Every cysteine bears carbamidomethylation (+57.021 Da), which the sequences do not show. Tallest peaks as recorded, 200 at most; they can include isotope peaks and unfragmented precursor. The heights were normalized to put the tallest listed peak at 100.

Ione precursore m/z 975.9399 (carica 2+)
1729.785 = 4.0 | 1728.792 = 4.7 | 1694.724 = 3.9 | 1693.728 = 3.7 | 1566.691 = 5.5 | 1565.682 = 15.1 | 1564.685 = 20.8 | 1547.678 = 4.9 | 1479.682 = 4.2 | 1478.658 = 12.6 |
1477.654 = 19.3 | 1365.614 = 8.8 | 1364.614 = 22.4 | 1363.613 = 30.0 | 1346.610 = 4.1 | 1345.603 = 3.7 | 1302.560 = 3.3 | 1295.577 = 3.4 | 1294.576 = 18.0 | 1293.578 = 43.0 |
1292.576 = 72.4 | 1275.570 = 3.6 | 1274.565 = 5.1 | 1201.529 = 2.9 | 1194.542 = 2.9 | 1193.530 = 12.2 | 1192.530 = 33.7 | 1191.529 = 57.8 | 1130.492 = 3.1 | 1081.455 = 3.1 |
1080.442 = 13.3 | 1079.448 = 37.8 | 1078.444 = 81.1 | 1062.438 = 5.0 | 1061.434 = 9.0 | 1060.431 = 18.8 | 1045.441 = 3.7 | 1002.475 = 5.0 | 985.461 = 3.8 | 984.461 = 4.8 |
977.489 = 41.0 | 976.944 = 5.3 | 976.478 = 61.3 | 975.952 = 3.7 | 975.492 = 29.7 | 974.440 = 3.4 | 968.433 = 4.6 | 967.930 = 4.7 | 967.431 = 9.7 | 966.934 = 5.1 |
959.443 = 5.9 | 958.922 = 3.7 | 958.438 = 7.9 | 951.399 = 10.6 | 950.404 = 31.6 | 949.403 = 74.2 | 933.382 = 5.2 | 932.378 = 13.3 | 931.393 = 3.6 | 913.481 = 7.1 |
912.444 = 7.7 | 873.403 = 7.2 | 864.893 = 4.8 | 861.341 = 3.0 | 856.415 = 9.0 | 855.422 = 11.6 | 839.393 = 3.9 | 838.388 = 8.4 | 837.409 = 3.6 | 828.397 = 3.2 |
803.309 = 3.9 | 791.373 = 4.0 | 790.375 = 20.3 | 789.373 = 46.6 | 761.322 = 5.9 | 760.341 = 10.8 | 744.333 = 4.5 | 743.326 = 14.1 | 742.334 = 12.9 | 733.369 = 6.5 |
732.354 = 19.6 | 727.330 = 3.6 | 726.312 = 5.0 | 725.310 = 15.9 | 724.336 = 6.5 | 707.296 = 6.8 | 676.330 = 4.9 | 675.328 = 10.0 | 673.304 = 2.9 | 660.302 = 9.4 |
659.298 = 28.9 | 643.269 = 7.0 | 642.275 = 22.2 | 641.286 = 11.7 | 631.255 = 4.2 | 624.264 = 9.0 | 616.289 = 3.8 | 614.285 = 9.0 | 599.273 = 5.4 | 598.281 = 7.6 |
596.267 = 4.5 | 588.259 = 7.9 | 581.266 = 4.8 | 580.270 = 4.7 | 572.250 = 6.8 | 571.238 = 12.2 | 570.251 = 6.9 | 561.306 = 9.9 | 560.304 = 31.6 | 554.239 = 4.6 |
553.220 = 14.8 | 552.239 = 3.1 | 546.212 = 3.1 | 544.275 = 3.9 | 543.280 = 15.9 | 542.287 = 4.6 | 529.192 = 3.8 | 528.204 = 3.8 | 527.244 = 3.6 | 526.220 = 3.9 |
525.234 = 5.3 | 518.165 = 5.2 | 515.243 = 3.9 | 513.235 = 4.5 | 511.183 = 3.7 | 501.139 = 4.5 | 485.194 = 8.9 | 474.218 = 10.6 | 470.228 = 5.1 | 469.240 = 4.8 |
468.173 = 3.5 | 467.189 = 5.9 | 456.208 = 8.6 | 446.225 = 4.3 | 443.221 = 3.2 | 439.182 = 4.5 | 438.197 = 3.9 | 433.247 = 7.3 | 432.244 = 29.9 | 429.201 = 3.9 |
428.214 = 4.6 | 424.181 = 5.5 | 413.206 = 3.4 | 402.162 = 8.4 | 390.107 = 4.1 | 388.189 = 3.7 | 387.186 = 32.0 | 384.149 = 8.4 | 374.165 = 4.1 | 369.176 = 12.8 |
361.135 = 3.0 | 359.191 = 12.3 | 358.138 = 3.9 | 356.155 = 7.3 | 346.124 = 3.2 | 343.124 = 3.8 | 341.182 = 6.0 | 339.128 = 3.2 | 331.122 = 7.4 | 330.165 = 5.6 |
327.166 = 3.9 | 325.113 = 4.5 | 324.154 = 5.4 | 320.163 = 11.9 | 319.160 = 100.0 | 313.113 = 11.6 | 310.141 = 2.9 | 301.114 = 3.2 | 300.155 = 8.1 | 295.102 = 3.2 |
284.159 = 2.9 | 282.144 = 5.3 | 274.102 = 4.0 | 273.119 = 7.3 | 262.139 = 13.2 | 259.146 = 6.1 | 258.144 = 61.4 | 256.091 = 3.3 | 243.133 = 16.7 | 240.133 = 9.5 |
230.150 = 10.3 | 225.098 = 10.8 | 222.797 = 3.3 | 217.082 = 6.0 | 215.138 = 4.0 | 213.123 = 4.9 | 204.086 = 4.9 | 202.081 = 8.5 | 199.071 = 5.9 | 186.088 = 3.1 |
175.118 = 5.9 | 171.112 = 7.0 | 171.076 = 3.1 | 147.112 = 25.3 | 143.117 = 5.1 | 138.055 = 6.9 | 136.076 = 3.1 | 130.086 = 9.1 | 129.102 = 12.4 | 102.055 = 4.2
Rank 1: SGIESNATLECGGDQIGDK
Confidence: 0.99
Modifications: only the fixed ones | Molecular formula: C77H127N23O34S | Theoretical neutral mass: 1949.8636 Da | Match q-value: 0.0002
Labelled peaks:
102.06,imm. E
129.10,y1-H2O
130.09,y1-NH3
143.12,int(GI-CO)
147.11,y1
171.11,int(GI)
186.09,int(NA)
199.07,int(ES-H2O)
202.08,int(SN)
215.14,int(TL)
217.08,int(ES)
230.15,a3
240.13,b3-H2O
243.13,int(IE)
258.14,b3
259.15,b3 iso1
262.14,y2
273.12,int(SNA)
282.14,int(GIE-H2O)
300.16,int(GIE)
301.11,int(GDQ)
313.11,int(ESN-H2O)
319.16,y3
320.16,y3 iso1
330.17,int(IES)
331.12,int(ESN)
359.19,a4
369.18,b4-H2O
374.17,int(SNAT)
387.19,b4
388.19,b4 iso1
390.11,int(CGGD)
402.16,int(ESNA)
432.24,y4
433.25,y4 iso1
446.23,a5
456.21,b5-H2O
474.22,b5
542.29,y5-H2O
543.28,y5-NH3
560.30,y5
561.31,y5 iso1
570.25,b6-H2O
571.24,b6-NH3
588.26,b6
596.27,y11++
641.29,b7-H2O
642.28,b7-NH3
659.30,b7
660.30,b7 iso1
673.30,y13-H2O++
675.33,y6
676.33,y6 iso1
732.35,y7
742.33,b8-H2O
743.33,b8-NH3
744.33,b8-NH3 iso1
760.34,b8
789.37,y8
790.38,y8 iso1
791.37,y8 iso2
855.42,b9-H2O
931.39,y9-H2O
932.38,y9-NH3
933.38,y9-NH3 iso1
949.40,y9
950.40,y9 iso1
951.40,y9 iso2
966.93,precursor-H2O++
967.43,precursor-NH3++
967.93,precursor-NH3++ iso1
968.43,precursor-NH3++ iso2
984.46,b10-H2O
985.46,b10-H2O iso1
1002.48,b10
1060.43,y10-H2O
1061.43,y10-H2O iso1
1062.44,y10-H2O iso2
1078.44,y10
1079.45,y10 iso1
1080.44,y10 iso2
1191.53,y11
1192.53,y11 iso1
1193.53,y11 iso2
1194.54,y11 iso3
1274.57,y12-H2O
1275.57,y12-H2O iso1
1292.58,y12
1293.58,y12 iso1
1294.58,y12 iso2
1295.58,y12 iso3
1345.60,y13-H2O
1346.61,y13-H2O iso1
1363.61,y13
1364.61,y13 iso1
1365.61,y13 iso2
1477.65,y14
1478.66,y14 iso1
1564.69,y15
1565.68,y15 iso1
1566.69,y15 iso2
1693.73,y16
1694.72,y16 iso1

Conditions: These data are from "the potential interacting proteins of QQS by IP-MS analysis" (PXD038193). Species: Arabidopsis thaliana. The study looks for proteins that interact with QQS in Arabidopsis anthers at flower stages 12-15. Anthers from plants overexpressing tagged QQS (35S:QQS-Flag or 35S:QQS-GFP) and from wild type were immunoprecipitated with anti-FLAG or anti-GFP and analysed by MS. Wild type serves as the background control for each tag. Anthers at flower stages 12-15 were collected; proteins were immunoprecipitated via the FLAG or GFP tag and analysed by LC-MS/MS on an LTQ instrument. Recorded for this sample: material: anthers; time: flower stage 12-15; genotype: wild type; extract: anti-FLAG immunoprecipitation. The digestion used trypsin. Spectra were recorded on LTQ using HCD fragmentation.